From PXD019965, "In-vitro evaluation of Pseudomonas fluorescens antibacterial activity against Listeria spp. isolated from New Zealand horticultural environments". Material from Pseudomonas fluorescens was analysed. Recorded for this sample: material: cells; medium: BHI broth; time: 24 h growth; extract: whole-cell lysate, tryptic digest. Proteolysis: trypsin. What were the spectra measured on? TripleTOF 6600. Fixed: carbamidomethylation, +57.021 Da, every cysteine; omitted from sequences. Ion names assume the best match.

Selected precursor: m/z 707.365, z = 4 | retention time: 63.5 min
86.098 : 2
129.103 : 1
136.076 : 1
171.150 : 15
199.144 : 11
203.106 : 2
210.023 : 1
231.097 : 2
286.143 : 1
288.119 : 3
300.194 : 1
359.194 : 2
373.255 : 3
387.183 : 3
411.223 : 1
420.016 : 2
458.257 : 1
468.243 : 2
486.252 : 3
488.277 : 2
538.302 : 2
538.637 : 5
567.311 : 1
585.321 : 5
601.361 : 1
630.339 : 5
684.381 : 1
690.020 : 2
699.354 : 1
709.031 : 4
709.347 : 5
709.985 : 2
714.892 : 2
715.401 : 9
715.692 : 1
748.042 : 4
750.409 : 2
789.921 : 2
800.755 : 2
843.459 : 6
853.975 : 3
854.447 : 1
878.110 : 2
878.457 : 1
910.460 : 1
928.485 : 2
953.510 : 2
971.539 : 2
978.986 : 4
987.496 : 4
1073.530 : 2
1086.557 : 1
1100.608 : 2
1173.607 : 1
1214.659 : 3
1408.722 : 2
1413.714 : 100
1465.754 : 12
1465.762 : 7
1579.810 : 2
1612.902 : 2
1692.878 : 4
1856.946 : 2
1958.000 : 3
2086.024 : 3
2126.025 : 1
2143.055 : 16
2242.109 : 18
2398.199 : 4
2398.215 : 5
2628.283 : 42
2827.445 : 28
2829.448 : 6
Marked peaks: 373.255 -> y3 +VVR | 488.277 -> y4 +D | 601.361 -> y5 +I | 715.401 -> y6 +N | 1100.608 -> y9 +EQK | 1214.659 -> y10 +N | 1408.722 -> y12 +GH | 1465.754 -> y13 +G | 789.921 -> y14++ +I | 1692.878 -> y15 +N | 928.485 -> y16++ +Y | 978.986 -> y17++ +T | 2086.024 -> y18 +E | 2143.055 -> y19 +G | 2242.109 -> y20 +V | 748.042 -> y20+++ | 2398.215 -> y22 +GV | 2628.283 -> y24 +TE | 199.144 -> b2 +VV | 300.194 -> b3 +T | 486.252 -> b5 +EG | 585.321 -> b6 +V | 684.381 -> b7 +V | 2126.025 -> y19-NH3 | 411.223 -> b4-H2O | 468.243 -> b5-H2O | 567.311 -> b6-H2O | 953.510 -> b10-H2O | 171.150 -> a2 | 458.257 -> a5 | 1413.714 -> parent++ | 231.097 -> internal TE | 288.119 -> internal TEG | 387.183 -> internal VTEG | 86.098 -> immonium L/I | 136.076 -> immonium Y
Candidates, best first:
  VVTEGVVGETYNIGGHNEQKNIDVVR (confidence 0.99)
Modified residues: none; Explained intensity: 71%; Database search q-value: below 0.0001